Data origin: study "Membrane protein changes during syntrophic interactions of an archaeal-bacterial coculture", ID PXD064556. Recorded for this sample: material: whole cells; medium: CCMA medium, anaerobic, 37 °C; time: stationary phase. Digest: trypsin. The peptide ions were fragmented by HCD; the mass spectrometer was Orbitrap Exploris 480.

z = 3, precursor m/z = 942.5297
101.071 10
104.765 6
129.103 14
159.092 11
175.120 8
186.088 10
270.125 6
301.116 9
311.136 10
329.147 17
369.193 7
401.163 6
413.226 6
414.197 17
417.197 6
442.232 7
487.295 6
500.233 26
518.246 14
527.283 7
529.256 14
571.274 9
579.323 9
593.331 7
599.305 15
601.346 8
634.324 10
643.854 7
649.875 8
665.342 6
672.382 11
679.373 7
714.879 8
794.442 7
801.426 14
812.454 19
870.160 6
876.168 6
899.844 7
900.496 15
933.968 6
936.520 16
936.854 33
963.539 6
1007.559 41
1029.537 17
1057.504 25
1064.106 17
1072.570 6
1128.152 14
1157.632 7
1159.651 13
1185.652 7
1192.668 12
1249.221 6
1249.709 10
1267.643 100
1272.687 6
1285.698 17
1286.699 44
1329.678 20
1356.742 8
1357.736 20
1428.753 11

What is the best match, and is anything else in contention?
EAQLEKIPYILVVGDKEVEAGGVNVR, 99%

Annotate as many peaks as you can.
175.120 [y1], 487.295 [y4], 601.346 [y6], 672.382 [y7], 801.426 [y8], 900.496 [y9], 1029.537 [y10], 1157.632 [y11], 579.323 [y11 2+], 1329.678 [y13], 665.342 [y13 2+], 1428.753 [y14], 714.879 [y14 2+], 1007.559 [y19 2+], 1064.106 [y20 2+], 1128.152 [y21 2+], 1192.668 [y22 2+], 1249.221 [y23 2+], 329.147 [b3], 442.232 [b4], 571.274 [b5], 812.454 [b7], 1072.570 [b9], 1185.652 [b10], 593.331 [b10 2+], 649.875 [b11 2+], 963.539 [b17 2+], 311.136 [b3-H2O], 794.442 [b7-H2O], 936.520 [precursor-H2O 3+], 936.854 [precursor-NH3 3+], 101.071 [immonium Q]
Probably co-isolated: NADLIAPGQDGLYPAVLR [z=2] - 186.088 [b2], 301.116 [b3], 414.197 [b4], 527.283 [b5], 1285.698 [y12], 1356.742 [y13]